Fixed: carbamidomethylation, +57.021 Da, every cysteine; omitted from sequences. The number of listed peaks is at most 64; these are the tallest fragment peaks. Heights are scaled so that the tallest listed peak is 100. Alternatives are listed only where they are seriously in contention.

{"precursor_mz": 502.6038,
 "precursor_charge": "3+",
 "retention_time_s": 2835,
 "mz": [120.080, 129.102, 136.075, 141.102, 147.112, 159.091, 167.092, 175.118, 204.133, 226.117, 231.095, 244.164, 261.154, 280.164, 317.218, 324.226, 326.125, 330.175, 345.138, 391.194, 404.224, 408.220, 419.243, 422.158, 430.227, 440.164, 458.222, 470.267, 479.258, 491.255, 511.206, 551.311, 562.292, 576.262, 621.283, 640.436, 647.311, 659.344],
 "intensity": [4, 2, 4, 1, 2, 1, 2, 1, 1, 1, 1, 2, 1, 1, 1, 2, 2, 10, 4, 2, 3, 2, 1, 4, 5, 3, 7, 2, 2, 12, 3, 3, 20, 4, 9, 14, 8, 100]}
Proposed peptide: TENLYILPASQTR, 99%
PTMs: none | Elemental formula: C66H108N18O22 | Calculated monoisotopic mass: 1504.7886 Da | Share of listed intensity explained: 72% | Cleavages seen: 9 of 12 | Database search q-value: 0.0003
Peak labels: 175.118 is y(1); 404.224 is y(3); 491.255 is y(4); 562.292 is y(5); 659.344 is y(6); 330.175 is y(6)++; 231.095 is b(2); 345.138 is b(3); 458.222 is b(4); 621.283 is b(5); 430.227 is a(4); 324.226 is int ILP; 391.194 is int NLY; 136.075 is immonium Y

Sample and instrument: Protein cleavage by trypsin. The instrument in this experiment was Q Exactive.